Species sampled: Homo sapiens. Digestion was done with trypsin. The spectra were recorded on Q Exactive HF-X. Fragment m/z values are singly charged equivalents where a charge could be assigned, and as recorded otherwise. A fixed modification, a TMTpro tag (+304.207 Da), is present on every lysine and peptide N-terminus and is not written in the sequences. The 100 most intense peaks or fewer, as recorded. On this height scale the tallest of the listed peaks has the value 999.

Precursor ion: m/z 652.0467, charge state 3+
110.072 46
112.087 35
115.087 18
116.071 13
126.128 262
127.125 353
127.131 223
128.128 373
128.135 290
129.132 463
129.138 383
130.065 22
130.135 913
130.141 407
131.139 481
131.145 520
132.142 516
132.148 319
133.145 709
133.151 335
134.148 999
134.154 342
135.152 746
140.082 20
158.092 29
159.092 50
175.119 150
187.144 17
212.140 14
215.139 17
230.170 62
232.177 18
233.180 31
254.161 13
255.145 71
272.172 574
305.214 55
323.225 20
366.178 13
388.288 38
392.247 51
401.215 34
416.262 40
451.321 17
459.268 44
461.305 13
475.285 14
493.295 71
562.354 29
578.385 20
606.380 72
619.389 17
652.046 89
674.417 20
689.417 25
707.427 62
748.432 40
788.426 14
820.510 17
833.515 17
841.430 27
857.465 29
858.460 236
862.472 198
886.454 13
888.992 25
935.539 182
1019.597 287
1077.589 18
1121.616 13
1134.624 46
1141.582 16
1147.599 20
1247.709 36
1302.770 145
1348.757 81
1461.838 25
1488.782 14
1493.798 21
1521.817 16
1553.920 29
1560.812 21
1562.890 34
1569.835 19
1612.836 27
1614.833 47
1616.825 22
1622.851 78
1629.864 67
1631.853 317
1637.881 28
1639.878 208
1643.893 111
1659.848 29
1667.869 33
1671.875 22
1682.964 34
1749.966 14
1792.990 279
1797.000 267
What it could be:
1. STITLDWKEPR 0.99
Calculated monoisotopic mass: 1953.1181 Da; Cleavages seen: 10 of 10; Protein match: Titin (TTN, Q8WZ42); Protein's organism: Homo sapiens; Precursor neutral mass: 1953.118 Da; Stretches of unproven order: none
What each peak is:
134.148 tag reporter
130.135 tag reporter
135.152 tag reporter
133.145 tag reporter
272.172 y2
131.145 tag reporter
132.142 tag reporter
131.139 tag reporter
129.132 tag reporter
130.141 tag reporter
129.138 tag reporter
128.128 tag reporter
127.125 tag reporter
134.154 tag reporter
133.151 tag reporter
132.148 tag reporter
128.135 tag reporter
1019.597 y5
126.128 tag reporter
127.131 tag reporter
935.539 b6
175.119 y1
652.046 precursor+++
1348.757 y8
606.380 b3
493.295 b2
255.145 y2-NH3
707.427 b4
305.214 intact tag
392.247 b1
159.092 imm. W
1134.624 y6
748.432 internal-WKE
1247.709 y7
112.087 imm. R-NH3
1562.890 y10
1682.964 b9
401.215 y3
1553.920 b8
158.092 y1-NH3
1461.838 y9
689.417 b4-H2O
578.385 a3
820.510 b5
833.515 y4
475.285 b2-H2O
254.161 y2-H2O
1121.616 b7